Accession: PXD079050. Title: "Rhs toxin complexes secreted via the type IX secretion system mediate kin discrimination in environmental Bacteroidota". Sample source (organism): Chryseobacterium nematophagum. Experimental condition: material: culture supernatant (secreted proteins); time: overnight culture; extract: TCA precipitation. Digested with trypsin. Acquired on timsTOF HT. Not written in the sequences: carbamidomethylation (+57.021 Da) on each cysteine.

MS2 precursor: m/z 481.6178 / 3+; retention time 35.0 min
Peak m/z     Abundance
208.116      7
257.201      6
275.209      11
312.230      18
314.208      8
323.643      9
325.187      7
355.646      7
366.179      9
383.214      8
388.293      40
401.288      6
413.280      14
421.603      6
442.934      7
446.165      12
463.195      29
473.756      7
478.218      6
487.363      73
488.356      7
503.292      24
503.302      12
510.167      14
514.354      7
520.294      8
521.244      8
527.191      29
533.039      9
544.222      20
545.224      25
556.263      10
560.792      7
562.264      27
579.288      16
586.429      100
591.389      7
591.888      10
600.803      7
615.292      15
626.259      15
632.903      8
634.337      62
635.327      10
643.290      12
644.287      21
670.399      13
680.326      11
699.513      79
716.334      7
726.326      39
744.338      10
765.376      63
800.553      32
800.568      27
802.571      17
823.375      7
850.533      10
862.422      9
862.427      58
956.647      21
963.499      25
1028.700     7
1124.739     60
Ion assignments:
ion	m/z
y2	275.209
y3	388.293
y4	487.363
y5	586.429
y6	699.513
y7	800.553
y9	956.647
y10^2	514.354
y11	1124.739
y12^2	591.389
b6	544.222
b7	643.290
b8	744.338
b6-NH3	527.191
b7-CH4SO	579.288
b7-NH3	626.259
b8-H2O	726.326
a7	615.292
int LVV	312.230
int VTL	314.208
int PAGV	325.187
int VTLV	413.280
y12^2 13C	591.888
Top hit: NM[Oxidation]GPAGVTLVVIKK
P(correct): 99%
Next best: -
Mods: oxidation on M2
Molecular formula: C64H115N17O18S
Monoisotopic mass: 1441.8327 Da
Precursor error: -0.8 ppm
Share of listed intensity explained: 50%
Cleavages seen: 11 of 13
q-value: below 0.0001
Protein: Phosphoserine aminotransferase (serC, A0A3M7LCU4)
Protein positions: 194-207
Organism: Chryseobacterium nematophagum
Observed mass: 1441.832 Da
Order not shown by the fragments: N1-M2